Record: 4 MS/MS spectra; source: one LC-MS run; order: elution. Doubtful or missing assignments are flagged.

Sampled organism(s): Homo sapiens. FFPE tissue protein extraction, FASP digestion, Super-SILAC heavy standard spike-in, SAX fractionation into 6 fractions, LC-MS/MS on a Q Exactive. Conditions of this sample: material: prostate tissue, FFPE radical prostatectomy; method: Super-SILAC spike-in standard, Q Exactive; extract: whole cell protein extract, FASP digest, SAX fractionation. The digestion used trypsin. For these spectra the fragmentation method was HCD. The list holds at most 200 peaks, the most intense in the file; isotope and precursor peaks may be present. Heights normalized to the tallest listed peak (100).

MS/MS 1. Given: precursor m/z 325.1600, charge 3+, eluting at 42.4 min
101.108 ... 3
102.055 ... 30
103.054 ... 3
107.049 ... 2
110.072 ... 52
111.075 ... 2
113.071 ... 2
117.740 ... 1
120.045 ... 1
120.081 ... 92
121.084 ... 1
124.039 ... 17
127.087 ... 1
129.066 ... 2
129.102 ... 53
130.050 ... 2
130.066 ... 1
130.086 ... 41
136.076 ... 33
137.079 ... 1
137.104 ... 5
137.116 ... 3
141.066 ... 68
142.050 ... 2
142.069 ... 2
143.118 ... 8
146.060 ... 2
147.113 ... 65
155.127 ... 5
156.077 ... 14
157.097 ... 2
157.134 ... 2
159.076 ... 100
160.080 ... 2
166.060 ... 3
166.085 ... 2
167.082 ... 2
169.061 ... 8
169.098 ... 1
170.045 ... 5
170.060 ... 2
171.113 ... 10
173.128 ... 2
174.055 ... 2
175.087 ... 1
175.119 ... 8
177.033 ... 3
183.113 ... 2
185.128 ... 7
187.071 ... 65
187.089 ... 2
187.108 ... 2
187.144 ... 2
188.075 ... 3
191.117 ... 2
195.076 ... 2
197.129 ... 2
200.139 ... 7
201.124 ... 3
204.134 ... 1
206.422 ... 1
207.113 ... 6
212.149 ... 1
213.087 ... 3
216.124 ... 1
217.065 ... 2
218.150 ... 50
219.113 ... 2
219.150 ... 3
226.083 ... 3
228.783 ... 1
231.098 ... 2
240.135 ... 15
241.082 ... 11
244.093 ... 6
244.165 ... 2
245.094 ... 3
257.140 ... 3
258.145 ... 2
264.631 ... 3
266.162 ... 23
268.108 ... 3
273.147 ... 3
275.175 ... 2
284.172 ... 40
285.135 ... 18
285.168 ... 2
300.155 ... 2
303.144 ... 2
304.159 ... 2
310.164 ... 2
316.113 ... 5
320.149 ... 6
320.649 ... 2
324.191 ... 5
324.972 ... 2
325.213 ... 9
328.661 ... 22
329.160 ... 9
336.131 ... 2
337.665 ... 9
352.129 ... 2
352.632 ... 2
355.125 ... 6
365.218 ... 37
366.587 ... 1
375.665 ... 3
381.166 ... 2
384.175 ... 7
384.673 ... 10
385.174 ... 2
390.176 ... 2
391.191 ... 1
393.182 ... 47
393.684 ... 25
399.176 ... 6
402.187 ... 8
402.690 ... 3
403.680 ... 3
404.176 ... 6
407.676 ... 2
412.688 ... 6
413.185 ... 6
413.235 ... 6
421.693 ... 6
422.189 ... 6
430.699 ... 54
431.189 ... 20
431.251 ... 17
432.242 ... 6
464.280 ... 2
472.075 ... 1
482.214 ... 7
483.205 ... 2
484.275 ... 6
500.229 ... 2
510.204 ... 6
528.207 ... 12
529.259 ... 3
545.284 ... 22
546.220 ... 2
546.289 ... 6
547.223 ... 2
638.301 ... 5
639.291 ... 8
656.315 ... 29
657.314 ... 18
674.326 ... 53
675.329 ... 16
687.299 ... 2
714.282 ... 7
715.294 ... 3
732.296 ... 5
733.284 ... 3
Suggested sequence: LGEQ[+0.9840]NFHK (good)
Mods: deamidation on Q4
Molecular formula: C43H64N12O14
Intensity explained: 44%
Protein: Collagen alpha-2(VI) chain (COL6A2, P12110)
Fragment annotation:
147.113	y1
284.172	y2
216.124	y3++
545.284	y4
273.147	y4++
674.326	y5
337.665	y5++
402.187	y6++
430.699	y7++
171.113	b2
300.155	b3
129.102	y1-H2O
130.086	y1-NH3
266.162	y2-H2O
264.631	y4-NH3++
393.182	y6-H2O++
421.693	y7-H2O++
422.189	y7-NH3++
143.118	a2
316.113	internal-GEQ[+0.9840]
399.176	internal-NFH
101.108	K immonium
102.055	E immonium
110.072	H immonium
120.081	F immonium
111.075	H immonium isotope
121.084	F immonium isotope
393.684	y6-H2O++ isotope
402.690	y6++ isotope
546.289	y4 isotope
675.329	y5 isotope

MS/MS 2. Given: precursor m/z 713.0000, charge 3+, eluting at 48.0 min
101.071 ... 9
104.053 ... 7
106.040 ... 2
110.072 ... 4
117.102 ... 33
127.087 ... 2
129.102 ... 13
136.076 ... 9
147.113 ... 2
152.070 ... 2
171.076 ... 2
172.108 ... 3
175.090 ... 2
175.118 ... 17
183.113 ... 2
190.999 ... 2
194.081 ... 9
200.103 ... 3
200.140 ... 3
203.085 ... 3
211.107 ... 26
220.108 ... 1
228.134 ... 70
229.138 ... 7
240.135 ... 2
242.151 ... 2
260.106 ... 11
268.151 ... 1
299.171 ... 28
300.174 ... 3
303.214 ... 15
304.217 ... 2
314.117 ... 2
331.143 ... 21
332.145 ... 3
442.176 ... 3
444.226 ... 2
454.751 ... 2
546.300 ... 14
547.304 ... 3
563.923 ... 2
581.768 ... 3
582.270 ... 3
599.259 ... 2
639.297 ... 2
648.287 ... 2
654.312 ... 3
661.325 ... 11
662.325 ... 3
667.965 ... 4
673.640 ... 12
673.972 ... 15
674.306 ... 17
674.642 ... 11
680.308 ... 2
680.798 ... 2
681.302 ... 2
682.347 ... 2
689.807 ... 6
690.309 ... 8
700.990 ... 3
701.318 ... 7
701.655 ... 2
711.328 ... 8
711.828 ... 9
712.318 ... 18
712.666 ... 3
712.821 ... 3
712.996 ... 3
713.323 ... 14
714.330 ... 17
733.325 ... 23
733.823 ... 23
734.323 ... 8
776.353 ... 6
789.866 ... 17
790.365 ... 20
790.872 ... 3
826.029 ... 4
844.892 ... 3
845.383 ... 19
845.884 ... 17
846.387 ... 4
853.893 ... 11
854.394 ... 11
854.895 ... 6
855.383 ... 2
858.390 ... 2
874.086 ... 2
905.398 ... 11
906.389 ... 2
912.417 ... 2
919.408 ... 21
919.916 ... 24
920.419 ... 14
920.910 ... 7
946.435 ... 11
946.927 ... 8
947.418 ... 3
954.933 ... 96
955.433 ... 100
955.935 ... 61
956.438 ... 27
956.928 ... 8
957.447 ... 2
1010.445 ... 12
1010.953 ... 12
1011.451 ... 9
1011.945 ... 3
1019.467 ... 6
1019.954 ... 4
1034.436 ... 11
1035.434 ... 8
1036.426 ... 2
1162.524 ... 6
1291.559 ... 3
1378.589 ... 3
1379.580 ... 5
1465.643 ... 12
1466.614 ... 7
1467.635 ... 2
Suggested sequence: VQAMQISSEKEEDDNEKR as its M+1 isotope (good)
Mods: none
Molecular formula: C85H142N26O36S
Intensity explained: 73%
Protein: Protein CDV3 homolog (CDV3, Q9UKY7)
Fragment annotation:
175.118	y1
303.214	y2
546.300	y4
661.325	y5
776.353	y6
905.398	y7
1034.436	y8
1162.524	y9
581.768	y9++
1291.559	y10
689.807	y11++
1465.643	y12
733.325	y12++
789.866	y13++
853.893	y14++
919.408	y15++
954.933	y16++
228.134	b2
299.171	b3
680.798	y11-H2O++
844.892	y14-H2O++
845.383	y14-NH3++
1010.445	y17-NH3++
211.107	b2-NH3
200.140	a2
712.666	prec+++
172.108	internal-QA-CO
175.090	internal-AM-CO
200.103	internal-QA
203.085	internal-AM
242.151	internal-QI
260.106	internal-MQ
331.143	internal-QAM
444.226	internal-AMQI
101.071	Q immonium
104.053	M immonium
229.138	b2 isotope
300.174	b3 isotope
304.217	y2 isotope
332.145	internal-QAM isotope
547.304	y4 isotope
582.270	y9++ isotope
662.325	y5 isotope
681.302	y11-H2O++ isotope
690.309	y11++ isotope
712.996	prec+++ isotope
733.823	y12++ isotope
734.323	y12++ 2nd isotope
790.365	y13++ isotope
790.872	y13++ 2nd isotope
845.884	y14-NH3++ isotope
846.387	y14-NH3++ 2nd isotope
854.394	y14++ isotope
854.895	y14++ 2nd isotope
919.916	y15++ isotope
920.419	y15++ 2nd isotope
955.433	y16++ isotope
955.935	y16++ 2nd isotope
956.438	y16++ 3rd isotope
1010.953	y17-NH3++ isotope
1011.451	y17-NH3++ 2nd isotope
1011.945	y17-NH3++ 3rd isotope
1035.434	y8 isotope

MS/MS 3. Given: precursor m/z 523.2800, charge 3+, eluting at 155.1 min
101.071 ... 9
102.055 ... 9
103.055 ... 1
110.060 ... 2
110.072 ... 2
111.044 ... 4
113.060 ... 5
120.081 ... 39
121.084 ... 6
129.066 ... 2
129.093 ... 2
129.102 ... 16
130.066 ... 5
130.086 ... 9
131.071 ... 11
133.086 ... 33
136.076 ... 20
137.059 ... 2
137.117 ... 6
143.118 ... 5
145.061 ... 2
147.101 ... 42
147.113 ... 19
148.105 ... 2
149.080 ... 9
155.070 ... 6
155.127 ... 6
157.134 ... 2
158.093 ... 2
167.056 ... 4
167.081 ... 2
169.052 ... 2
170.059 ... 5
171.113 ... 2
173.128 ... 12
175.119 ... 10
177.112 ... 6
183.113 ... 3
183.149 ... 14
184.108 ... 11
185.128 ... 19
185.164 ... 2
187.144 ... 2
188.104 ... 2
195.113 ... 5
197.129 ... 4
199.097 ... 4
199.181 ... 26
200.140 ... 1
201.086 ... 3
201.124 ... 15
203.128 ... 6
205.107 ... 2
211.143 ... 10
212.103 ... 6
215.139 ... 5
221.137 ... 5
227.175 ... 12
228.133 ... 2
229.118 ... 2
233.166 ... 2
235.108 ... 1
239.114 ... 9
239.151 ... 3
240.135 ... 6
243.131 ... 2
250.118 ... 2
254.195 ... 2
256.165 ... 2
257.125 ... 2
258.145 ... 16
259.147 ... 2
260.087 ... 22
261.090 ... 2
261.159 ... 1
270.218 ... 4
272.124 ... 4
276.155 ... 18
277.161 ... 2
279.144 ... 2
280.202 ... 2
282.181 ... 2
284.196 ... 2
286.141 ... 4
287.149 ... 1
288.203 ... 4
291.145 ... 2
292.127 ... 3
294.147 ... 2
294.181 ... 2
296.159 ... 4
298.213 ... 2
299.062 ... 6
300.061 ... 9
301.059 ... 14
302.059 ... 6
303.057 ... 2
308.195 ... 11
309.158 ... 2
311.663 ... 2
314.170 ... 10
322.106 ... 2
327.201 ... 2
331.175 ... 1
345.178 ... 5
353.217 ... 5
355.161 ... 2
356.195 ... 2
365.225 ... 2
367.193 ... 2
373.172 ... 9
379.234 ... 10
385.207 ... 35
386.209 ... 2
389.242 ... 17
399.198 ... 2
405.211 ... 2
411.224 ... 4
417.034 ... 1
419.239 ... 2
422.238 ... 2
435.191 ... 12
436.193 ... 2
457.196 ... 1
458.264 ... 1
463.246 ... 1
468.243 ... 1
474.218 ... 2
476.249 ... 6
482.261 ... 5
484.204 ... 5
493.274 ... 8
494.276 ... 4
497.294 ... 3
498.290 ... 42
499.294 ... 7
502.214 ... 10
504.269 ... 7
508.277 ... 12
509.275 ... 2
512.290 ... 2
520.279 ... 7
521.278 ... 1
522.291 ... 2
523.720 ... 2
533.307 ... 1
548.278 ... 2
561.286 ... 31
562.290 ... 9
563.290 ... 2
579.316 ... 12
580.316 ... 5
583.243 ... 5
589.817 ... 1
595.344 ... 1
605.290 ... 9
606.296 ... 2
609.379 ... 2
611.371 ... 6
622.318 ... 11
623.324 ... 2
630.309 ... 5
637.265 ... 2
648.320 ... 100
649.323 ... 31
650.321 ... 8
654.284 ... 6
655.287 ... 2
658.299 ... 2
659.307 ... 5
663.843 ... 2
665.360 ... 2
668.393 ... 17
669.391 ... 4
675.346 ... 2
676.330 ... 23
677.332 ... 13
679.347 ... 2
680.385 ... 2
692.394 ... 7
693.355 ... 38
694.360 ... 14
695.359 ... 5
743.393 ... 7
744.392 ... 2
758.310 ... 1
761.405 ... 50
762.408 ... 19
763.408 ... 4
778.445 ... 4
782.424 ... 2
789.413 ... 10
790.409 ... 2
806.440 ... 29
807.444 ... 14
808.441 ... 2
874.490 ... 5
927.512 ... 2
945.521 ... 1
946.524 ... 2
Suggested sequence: NPPLAEALLSGDLEK as its M+1 isotope (good)
Mods: none
Molecular formula: C69H115N17O24
Intensity explained: 53%
Protein: Protein DDI1 homolog 2 (DDI2, Q5TDH0)
Fragment annotation:
147.113	y1
276.155	y2
389.242	y3
504.269	y4
561.286	y5
648.320	y6
761.405	y7
874.490	y8
945.521	y9
212.103	b2
309.158	b3
422.238	b4
493.274	b5
622.318	b6
693.355	b7
806.440	b8
129.102	y1-H2O
130.086	y1-NH3
258.145	y2-H2O
130.066	y2-NH3++
630.309	y6-H2O
743.393	y7-H2O
927.512	y9-H2O
291.145	b3-H2O
292.127	b3-NH3
405.211	b4-NH3
476.249	b5-NH3
605.290	b6-NH3
675.346	b7-H2O
676.330	b7-NH3
789.413	b8-NH3
184.108	a2
665.360	a7
778.445	a8
260.087	internal-SGD
272.124	internal-AEA
282.181	internal-PLA
286.141	internal-GDL
296.159	internal-LAE-H2O
298.213	internal-ALL
308.195	internal-PPL
314.170	internal-LAE
373.172	internal-LSGD
379.234	internal-PPLA
385.207	internal-LAEA
411.224	internal-PLAE
482.261	internal-PLAEA
508.277	internal-PPLAE
579.316	internal-PPLAEA
595.344	internal-PLAEAL
102.055	E immonium
259.147	y2-H2O isotope
261.090	internal-SGD isotope
277.161	y2 isotope
386.209	internal-LAEA isotope
494.276	b5 isotope
509.275	internal-PPLAE isotope
562.290	y5 isotope
563.290	y5 2nd isotope
580.316	internal-PPLAEA isotope
606.296	b6-NH3 isotope
623.324	b6 isotope
649.323	y6 isotope
650.321	y6 2nd isotope
677.332	b7-NH3 isotope
694.360	b7 isotope
695.359	b7 2nd isotope
744.392	y7-H2O isotope
762.408	y7 isotope
763.408	y7 2nd isotope
790.409	b8-NH3 isotope
807.444	b8 isotope
808.441	b8 2nd isotope
946.524	y9 isotope

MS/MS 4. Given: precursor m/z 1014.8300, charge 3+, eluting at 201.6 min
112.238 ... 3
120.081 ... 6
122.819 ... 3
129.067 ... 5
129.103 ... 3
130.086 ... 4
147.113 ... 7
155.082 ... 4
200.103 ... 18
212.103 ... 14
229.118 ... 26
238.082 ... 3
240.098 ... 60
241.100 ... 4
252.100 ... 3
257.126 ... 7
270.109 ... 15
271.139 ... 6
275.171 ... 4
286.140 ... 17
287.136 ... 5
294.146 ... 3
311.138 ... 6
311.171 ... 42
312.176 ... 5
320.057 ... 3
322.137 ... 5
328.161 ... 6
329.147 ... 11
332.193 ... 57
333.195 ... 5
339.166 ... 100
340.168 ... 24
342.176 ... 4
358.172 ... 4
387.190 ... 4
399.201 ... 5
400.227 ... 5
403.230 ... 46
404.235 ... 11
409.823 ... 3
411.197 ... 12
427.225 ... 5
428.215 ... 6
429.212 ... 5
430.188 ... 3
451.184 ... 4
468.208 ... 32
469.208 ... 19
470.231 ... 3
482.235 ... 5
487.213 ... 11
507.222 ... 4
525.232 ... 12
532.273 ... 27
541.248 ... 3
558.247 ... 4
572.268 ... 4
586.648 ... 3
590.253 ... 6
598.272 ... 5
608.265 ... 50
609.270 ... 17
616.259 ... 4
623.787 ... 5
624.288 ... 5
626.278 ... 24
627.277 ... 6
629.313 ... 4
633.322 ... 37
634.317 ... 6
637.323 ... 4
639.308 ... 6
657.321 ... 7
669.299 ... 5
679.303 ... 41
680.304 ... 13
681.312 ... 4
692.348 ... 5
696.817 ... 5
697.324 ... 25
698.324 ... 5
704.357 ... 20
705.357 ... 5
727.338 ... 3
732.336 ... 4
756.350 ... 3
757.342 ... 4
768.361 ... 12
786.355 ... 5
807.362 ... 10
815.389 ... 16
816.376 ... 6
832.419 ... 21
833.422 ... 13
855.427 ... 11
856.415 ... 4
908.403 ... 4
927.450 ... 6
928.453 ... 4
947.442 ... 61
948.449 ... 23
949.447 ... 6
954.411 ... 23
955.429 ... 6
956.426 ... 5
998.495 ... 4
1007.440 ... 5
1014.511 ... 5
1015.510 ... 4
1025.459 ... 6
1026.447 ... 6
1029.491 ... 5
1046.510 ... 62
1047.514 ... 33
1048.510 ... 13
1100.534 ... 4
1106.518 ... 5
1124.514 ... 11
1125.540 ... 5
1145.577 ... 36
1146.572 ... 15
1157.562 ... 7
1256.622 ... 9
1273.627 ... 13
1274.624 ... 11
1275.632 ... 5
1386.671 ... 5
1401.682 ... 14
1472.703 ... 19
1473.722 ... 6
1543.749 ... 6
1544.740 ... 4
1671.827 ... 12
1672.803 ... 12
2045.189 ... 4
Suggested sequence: QQVEGTAQEAVSAAGAAAQQVVDQATEAGQK as its M+1 isotope (tentative) or Q[+0.9840]QVEGTAQEAVSAAGAAAQQVVDQATEAGQK (speculative) or QQVEGTAQ[+0.9840]EAVSAAGAAAQQVVDQATEAGQK (speculative)
Protein: Adipogenesis regulatory factor (ADIRF, Q15847)
Fragment annotation, assuming the first:
147.113	y1
275.171	y2
332.193	y3
403.230	y4
532.273	y5
633.322	y6
704.357	y7
832.419	y8
947.442	y9
1046.510	y10
1145.577	y11
1273.627	y12
637.323	y12++
1401.682	y13
1671.827	y17
1100.534	y23++
257.126	b2
129.103	y1-H2O
130.086	y1-NH3
815.389	y8-NH3
1029.491	y10-NH3
1256.622	y12-NH3
692.348	y13-H2O++
240.098	b2-NH3
339.166	b3-NH3
468.208	b4-NH3
525.232	b5-NH3
626.278	b6-NH3
954.411	b9-NH3
1025.459	b10-NH3
1124.514	b11-NH3
129.067	internal-AG
200.103	internal-AQ
229.118	internal-VE
271.139	internal-AAQ
286.140	internal-VEG
287.136	internal-SAAG
328.161	internal-AQQ
329.147	internal-AQE
342.176	internal-AAAQ
358.172	internal-GTAQ
387.190	internal-VEGT
399.201	internal-AAQQ
428.215	internal-QEAV
241.100	b2-NH3 isotope
333.195	y3 isotope
340.168	b3-NH3 isotope
404.235	y4 isotope
469.208	b4-NH3 isotope
627.277	b6-NH3 isotope
705.357	y7 isotope
833.422	y8 isotope
948.449	y9 isotope
949.447	y9 2nd isotope
1047.514	y10 isotope
1048.510	y10 2nd isotope
1146.572	y11 isotope
1274.624	y12 isotope
1275.632	y12 2nd isotope